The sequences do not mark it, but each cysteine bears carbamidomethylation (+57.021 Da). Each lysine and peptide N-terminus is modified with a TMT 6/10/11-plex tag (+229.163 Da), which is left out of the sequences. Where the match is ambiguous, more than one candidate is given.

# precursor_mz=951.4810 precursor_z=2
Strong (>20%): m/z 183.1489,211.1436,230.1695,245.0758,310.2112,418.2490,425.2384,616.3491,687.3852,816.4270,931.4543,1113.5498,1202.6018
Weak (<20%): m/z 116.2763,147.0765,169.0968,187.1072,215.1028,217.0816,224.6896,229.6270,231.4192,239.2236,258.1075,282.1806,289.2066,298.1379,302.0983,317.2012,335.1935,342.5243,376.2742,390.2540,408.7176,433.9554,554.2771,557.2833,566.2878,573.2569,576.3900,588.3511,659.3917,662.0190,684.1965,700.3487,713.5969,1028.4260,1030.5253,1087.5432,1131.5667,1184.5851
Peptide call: STPTAEDVTAPLVDEGA [99%]
Formula: C78[13C]4H133N18[15N]O32 | Calculated monoisotopic mass: 1900.9469 Da | Error: +0.3 ppm | Backbone bonds with an ion: 10 of 16 | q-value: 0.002 | Measured neutral mass: 1900.947 Da | Residues the ladder does not order: P3-T4, P11-E15, G16-A17
Interpreted peaks: 147.0765 = y2, 169.0968 = int AP, 183.1489 = int PL-CO, 187.1072 = int DV-CO, 211.1436 = int PL, 215.1028 = int DV, 217.0816 = int ED-CO, 230.1695 = whole tag, 245.0758 = int ED, 258.1075 = y3-H2O, 282.1806 = int APL, 289.2066 = a1, 302.0983 = int DEG, 310.2112 = int PLV, 317.2012 = b1, 390.2540 = a2, 418.2490 = b2, 425.2384 = int PLVD, 554.2771 = int PLVDE, 588.3511 = a4, 616.3491 = b4, 659.3917 = a5, 687.3852 = b5, 700.3487 = y7, 816.4270 = b6, 931.4543 = b7, 1030.5253 = b8, 1113.5498 = b9-H2O, 1131.5667 = b9, 1184.5851 = b10-H2O, 1202.6018 = b10

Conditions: The biological material was derived from Homo sapiens. Conditions of this sample: treatment: in vitro phosphorylation by ZAP70. Protease: trypsin.